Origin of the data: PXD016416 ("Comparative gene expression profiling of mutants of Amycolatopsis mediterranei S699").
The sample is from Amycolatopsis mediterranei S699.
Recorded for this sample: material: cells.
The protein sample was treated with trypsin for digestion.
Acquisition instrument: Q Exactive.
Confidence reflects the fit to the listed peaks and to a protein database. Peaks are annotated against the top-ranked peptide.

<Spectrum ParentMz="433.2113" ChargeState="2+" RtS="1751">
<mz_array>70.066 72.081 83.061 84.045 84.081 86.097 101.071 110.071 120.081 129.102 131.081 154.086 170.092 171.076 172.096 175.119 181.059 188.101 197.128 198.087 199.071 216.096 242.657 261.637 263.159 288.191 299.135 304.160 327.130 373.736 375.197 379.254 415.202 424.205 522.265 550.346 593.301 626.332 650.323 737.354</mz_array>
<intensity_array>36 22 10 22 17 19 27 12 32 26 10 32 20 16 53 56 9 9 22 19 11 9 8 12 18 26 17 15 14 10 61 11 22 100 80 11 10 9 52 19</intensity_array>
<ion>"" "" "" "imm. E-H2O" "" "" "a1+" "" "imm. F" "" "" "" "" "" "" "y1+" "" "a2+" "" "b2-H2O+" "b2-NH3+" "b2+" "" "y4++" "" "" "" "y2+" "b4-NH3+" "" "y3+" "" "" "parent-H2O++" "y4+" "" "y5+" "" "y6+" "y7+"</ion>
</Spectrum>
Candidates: {"QSGAFAER": "99%"}
Calculated mass: 864.4090 Da; Mass error: -1.1 ppm; Matched intensity: 56%; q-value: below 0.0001; Order not fixed by the main ion series: none